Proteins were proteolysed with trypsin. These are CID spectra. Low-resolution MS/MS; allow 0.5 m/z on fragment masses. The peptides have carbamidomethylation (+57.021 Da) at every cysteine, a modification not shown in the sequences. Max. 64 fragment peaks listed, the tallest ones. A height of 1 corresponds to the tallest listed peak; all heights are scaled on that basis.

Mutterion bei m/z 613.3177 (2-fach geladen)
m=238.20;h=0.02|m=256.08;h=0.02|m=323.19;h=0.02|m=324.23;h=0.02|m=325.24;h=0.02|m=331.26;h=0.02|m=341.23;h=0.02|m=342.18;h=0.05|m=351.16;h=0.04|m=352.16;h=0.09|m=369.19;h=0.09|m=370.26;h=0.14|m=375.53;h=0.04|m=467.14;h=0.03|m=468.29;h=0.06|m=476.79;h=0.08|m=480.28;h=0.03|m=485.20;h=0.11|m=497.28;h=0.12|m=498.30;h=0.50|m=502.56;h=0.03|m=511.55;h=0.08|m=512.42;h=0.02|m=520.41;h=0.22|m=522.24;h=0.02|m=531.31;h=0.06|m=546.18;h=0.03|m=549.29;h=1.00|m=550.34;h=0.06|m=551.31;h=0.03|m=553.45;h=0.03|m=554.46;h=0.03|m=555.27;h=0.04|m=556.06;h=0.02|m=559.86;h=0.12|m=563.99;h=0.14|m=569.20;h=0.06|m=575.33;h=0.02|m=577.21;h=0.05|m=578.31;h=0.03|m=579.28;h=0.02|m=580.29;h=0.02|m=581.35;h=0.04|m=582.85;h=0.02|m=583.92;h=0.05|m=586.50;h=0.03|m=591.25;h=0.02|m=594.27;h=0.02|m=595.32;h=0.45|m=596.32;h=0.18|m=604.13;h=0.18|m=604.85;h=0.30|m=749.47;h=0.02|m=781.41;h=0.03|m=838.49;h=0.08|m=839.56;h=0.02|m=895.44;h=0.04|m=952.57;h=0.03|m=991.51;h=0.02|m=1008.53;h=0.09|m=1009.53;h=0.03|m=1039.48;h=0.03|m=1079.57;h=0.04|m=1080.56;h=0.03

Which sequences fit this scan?
VSSNGGQQHIAK
Certainty: 99%

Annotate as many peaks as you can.
331.26 -> y(3) | 468.29 -> y(4) | 781.41 -> y(7) | 838.49 -> y(8) | 952.57 -> y(9) | 1039.48 -> y(10) | 520.41 -> y(10)++ | 563.99 -> y(11)++ | 895.44 -> b(9) | 1008.53 -> b(10) | 1079.57 -> b(11) | 511.55 -> y(10)-H2O++ | 256.08 -> b(3)-H2O | 370.26 -> b(4)-H2O | 485.20 -> b(6)-NH3 | 991.51 -> b(10)-NH3 | 604.13 -> parent-H2O++ | 839.56 -> y(8) isotope | 1009.53 -> b(10) isotope | 1080.56 -> b(11) isotope

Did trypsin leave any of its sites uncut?
No missed cleavages.